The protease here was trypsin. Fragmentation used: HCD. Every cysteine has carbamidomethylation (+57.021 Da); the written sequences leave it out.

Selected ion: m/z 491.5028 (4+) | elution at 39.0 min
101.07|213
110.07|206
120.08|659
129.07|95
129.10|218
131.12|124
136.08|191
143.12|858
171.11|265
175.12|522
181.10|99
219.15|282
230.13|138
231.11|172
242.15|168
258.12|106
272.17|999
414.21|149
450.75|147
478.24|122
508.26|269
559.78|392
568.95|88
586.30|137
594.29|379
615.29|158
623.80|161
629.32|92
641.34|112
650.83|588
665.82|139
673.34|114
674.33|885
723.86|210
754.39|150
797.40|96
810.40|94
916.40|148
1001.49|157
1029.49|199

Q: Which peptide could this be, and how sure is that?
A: GAIQFVTQYQHSSGQRR
Probability correct: 0.99

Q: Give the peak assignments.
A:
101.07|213 a2
110.07|206 imm H
120.08|659 imm F
129.07|95 b2
129.10|218 unknown
131.12|124 unknown
136.08|191 imm Y
143.12|858 unknown
171.11|265 unknown
175.12|522 y1
181.10|99 unknown
219.15|282 unknown
230.13|138 unknown
231.11|172 unknown
242.15|168 b3
258.12|106 unknown
272.17|999 unknown
414.21|149 y7 2+
450.75|147 unknown
478.24|122 y8 2+
508.26|269 unknown
559.78|392 y9 2+
568.95|88 unknown
586.30|137 unknown
594.29|379 unknown
615.29|158 y10-NH3 2+
623.80|161 y10 2+
629.32|92 unknown
641.34|112 unknown
650.83|588 unknown
665.82|139 y11-NH3 2+
673.34|114 y6-NH3
674.33|885 y11 2+
723.86|210 y12 2+
754.39|150 unknown
797.40|96 y13 2+
810.40|94 y7-NH3
916.40|148 unknown
1001.49|157 unknown
1029.49|199 unknown

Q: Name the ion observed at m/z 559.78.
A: The m/z 559.78 peak is y9 2+, meaning the last 9 residues (YQHSSGQRR), charge 2+.

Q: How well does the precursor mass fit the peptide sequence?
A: Calculated m/z: 491.5028; error: 0.0 ppm.

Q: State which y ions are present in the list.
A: y1, y7, y8, y9, y10, y11, y12 and y13.